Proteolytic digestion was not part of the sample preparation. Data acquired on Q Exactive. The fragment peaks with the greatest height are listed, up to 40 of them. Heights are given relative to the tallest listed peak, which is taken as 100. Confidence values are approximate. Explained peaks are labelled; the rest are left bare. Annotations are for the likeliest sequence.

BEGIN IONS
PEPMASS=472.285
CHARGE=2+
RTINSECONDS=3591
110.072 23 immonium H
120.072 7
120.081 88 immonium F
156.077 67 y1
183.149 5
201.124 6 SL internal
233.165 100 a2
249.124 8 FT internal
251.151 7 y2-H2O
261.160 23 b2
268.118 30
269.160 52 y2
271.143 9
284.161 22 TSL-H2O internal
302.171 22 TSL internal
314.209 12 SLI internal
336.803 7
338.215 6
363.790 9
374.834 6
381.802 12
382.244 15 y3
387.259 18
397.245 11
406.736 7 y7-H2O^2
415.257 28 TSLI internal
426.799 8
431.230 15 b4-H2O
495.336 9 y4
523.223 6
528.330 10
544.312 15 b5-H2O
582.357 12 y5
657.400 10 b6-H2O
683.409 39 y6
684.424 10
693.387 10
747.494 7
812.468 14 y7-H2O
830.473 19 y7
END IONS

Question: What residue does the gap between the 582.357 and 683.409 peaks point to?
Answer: For a gap of 101.052, the match is threonine (T), with residue mass 101.048.

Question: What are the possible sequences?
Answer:
- IFTSLIIH, probability 0.99

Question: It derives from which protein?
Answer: Amelotin (AMTN, Q6UX39), residues 122 to 129.

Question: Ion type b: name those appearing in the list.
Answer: b2.

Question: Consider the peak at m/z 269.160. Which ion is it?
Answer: Peak m/z 269.160 -> y2: the last 2 residues (IH), charge 1+.